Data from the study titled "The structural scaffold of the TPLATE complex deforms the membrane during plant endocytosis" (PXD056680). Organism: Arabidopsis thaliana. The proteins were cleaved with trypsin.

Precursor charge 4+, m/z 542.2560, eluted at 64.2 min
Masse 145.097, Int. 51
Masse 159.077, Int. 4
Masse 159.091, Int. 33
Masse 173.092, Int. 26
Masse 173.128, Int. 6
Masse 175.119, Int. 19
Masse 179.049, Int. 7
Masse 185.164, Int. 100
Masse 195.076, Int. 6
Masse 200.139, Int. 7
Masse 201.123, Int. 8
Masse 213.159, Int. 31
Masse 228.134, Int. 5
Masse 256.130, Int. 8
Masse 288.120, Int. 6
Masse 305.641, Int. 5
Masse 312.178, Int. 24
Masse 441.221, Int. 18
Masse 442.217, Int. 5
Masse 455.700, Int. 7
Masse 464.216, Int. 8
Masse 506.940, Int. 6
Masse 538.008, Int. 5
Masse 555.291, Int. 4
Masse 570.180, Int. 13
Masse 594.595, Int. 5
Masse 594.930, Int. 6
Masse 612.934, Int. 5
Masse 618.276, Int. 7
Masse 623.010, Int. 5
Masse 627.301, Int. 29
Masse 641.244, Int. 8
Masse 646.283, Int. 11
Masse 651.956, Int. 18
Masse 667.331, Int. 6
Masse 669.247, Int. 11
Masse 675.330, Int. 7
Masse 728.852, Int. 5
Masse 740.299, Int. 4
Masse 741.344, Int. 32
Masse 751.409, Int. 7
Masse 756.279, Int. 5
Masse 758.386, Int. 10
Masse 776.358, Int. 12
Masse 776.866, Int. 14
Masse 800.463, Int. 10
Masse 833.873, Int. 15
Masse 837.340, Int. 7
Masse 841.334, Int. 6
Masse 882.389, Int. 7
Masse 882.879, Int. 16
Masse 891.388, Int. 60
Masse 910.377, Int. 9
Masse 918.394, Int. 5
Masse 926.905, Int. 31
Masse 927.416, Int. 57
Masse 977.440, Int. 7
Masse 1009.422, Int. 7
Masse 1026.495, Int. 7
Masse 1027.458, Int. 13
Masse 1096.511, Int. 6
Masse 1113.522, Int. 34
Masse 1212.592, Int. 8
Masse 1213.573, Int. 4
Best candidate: LVTADDSDHVSVWNWEHR
Estimated probability: 99%
PTMs: none
Elemental formula: C95H136N28O31
Bond coverage: 15 of 17
Measured neutral mass: 2164.995 Da
Order not fixed by the main ion series: L1-V2, S7-D8
Assigned peaks: 145.097 is internal-TA-28, 159.091 is imm. W, 173.092 is internal-TA, 173.128 is internal-VT-28, 175.119 is y1, 185.164 is a2, 201.123 is internal-VT, 213.159 is b2, 288.120 is internal-TAD, 305.641 is y4-17^2, 312.178 is y2, 441.221 is y3, 455.700 is y6-17^2, 464.216 is y6^2, 594.595 is y14^3, 594.930 is y14^3+i, 618.276 is y15^3, 627.301 is y4, 651.956 is y16^3, 675.330 is y10^2, 741.344 is y5, 776.358 is y12^2, 776.866 is y12^2+i, 833.873 is y13^2, 882.389 is y14-18^2, 882.879 is y14-17^2, 891.388 is y14^2, 918.394 is y15-17^2, 926.905 is y15^2, 927.416 is y6, 977.440 is y16^2, 1026.495 is y7, 1096.511 is y8-17, 1113.522 is y8, 1212.592 is y9